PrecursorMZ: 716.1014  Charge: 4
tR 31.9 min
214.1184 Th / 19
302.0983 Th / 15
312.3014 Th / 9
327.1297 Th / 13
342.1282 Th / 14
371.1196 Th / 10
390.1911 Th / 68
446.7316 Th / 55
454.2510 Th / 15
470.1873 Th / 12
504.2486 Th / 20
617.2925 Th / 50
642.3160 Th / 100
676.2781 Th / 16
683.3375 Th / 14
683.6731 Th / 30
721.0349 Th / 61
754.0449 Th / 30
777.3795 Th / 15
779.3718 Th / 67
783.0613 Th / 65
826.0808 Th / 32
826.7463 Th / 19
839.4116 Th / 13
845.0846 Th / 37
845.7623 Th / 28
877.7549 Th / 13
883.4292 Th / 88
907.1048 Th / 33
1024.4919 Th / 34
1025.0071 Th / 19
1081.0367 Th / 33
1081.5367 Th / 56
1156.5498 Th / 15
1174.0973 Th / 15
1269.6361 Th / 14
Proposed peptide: AAAN(deam)GESVILVREETSPEDIHGMHAAR, 0.40
Observed mass: 2860.376 Da
Fragment annotation: b3+ = 214.1184, internal N(deam)GE = 302.0983, internal PED = 342.1282, y7++ = 390.1911, y8++ = 446.7316, y4+ = 454.2510, y9++ = 504.2486, y11++ = 617.2925, y6+ = 642.3160, y18+++ = 683.3375, y18+++ 13C = 683.6731, y19+++ = 721.0349, y20+++ = 754.0449, y7+ = 779.3718, y21+++ = 783.0613, y22+++ = 826.0808, y23+++ = 845.0846, y24+++ = 883.4292, y25+++ = 907.1048, y18++ = 1024.4919, y19++ = 1081.0367, y19++ 13C = 1081.5367, y21++ = 1174.0973

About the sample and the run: Sample source (organism): Caulobacter vibrioides. Conditions of this sample: strain: NA1000 derivative; material: cells; extract: anti-FLAG co-immunoprecipitation after formaldehyde crosslinking. The proteins had been digested by trypsin. Data were collected with HCD fragmentation on Q Exactive Plus.